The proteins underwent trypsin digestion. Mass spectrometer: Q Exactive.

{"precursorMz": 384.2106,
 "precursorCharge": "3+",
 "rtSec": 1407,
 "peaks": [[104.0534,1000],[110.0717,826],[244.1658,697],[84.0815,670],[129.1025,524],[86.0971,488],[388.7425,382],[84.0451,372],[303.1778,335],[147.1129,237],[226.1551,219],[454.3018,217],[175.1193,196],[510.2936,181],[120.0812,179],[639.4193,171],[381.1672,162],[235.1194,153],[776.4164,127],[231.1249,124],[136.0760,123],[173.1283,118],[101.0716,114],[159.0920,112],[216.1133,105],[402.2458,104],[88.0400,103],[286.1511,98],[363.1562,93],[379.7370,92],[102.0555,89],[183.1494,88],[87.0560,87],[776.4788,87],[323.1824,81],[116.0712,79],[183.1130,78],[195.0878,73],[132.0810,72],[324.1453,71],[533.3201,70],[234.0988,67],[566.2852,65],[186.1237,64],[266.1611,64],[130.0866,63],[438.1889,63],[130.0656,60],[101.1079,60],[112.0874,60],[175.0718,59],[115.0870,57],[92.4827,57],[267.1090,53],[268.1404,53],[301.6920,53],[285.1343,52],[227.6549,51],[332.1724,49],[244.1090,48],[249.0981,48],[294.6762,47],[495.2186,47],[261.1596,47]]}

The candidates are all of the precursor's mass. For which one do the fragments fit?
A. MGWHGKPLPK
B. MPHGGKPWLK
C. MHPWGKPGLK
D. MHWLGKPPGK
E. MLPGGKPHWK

MGWHGKPLPK, option A.

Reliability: 0.99
Peaks accounted for: 104.05 [imm. M], 110.07 [imm. H], 244.17 [y2], 84.08 [imm. K-17], 129.10 [y1-18], 86.10 [imm. L/I], 388.74 [y7^2], 147.11 [y1], 226.16 [y2-18], 454.30 [y4], 510.29 [y9^2], 639.42 [y6], 381.17 [int(GWH)], 159.09 [imm. W], 216.11 [int(GW-28)], 776.48 [y7], 323.18 [int(HGK)], 195.09 [int(HG)], 324.15 [int(WH)], 186.12 [int(GK)], 130.09 [y1-17], 438.19 [int(GWHG)], 101.11 [imm. K], 227.65 [y4^2], 244.11 [int(GW)]